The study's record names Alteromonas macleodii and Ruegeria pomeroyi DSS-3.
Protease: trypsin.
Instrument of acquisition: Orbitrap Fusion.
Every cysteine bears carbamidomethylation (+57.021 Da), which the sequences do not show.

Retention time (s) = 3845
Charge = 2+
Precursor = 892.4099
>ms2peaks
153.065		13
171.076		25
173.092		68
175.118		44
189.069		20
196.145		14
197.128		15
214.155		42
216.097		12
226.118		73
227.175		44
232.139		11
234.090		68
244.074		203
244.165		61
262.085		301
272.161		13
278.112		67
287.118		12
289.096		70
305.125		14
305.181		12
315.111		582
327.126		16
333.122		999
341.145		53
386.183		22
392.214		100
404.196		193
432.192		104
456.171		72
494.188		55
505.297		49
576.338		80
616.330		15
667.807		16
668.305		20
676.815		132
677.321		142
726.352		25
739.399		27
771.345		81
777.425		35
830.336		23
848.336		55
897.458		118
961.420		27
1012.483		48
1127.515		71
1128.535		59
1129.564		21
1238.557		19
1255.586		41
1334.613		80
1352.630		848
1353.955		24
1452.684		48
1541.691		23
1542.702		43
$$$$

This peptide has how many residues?
The peptide is 17 residues long.

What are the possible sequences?
  CTAVPQDDGTYAISGTK (very strong, 99%)

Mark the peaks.
173.092: int(TA), 197.128: int(VP), 226.118: int(PQ), 234.090: a2, 244.074: b2-H2O, 262.085: b2, 272.161: int(TAV), 305.125: a3, 305.181: y3, 315.111: b3-H2O, 333.122: b3, 341.145: int(PQD), 392.214: y4, 404.196: a4, 432.192: b4, 456.171: int(PQDD), 505.297: y5, 576.338: y6, 667.807: y13-H2O²⁺, 668.305: y13-NH3²⁺, 676.815: y13²⁺, 677.321: y13²⁺ 13C, 726.352: y14²⁺, 739.399: y7, 897.458: y9, 1012.483: y10, 1127.515: y11, 1238.557: y12-NH3, 1255.586: y12, 1334.613: y13-H2O, 1352.630: y13

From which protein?
3-methylmercaptopropionyl-CoA dehydrogenase (dmdC, Q5LLW7, Ruegeria pomeroyi), residues 177 to 193.